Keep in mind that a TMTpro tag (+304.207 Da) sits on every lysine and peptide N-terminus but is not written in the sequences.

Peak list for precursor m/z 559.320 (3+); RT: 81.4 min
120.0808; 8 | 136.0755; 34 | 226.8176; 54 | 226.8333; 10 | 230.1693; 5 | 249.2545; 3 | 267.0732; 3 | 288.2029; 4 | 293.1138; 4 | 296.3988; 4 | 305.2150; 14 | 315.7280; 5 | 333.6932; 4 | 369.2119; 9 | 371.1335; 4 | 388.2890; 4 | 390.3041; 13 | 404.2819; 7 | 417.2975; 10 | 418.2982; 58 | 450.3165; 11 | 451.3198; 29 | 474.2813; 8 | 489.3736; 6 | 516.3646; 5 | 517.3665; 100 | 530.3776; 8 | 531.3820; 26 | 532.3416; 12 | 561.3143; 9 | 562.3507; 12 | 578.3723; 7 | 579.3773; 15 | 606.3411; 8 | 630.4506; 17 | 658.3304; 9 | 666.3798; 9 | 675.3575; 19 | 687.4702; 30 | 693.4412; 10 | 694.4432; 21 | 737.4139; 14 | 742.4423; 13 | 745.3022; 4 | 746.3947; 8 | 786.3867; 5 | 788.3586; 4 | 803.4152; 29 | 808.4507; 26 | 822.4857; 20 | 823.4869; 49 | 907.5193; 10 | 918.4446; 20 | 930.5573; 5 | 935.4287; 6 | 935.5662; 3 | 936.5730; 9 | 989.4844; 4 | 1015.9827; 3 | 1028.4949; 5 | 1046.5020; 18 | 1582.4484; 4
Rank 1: LVIGADGANSWLR 99%
Modified residues: only the fixed ones; Elemental formula: C69[13C]7H123N19[15N]2O21; Calculated monoisotopic mass: 1674.9378 Da; Matched intensity: 43%; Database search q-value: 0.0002
Fragment annotation: 288.2029 is y2 | 474.2813 is y3 | 561.3143 is y4 | 675.3575 is y5 | 746.3947 is y6 | 803.4152 is y7 | 918.4446 is y8 | 989.4844 is y9 | 1046.5020 is y10 | 418.2982 is b1 | 517.3665 is b2 | 630.4506 is b3 | 687.4702 is b4 | 930.5573 is b7 | 658.3304 is y5-NH3 | 786.3867 is y7-NH3 | 1028.4949 is y10-H2O | 390.3041 is a1 | 489.3736 is a2 | 305.2150 is cleaved tag
Likely interfering peptide: LIYEIYQK (3+, m/z 560.01): 451.3198 is y1 | 531.3820 is b2 | 579.3773 is y2 | 694.4432 is b3 | 742.4423 is y3 | 823.4869 is b4 | 936.5730 is b5

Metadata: Proteins were cut into peptides with trypsin. Spectra were acquired on Orbitrap Fusion Lumos.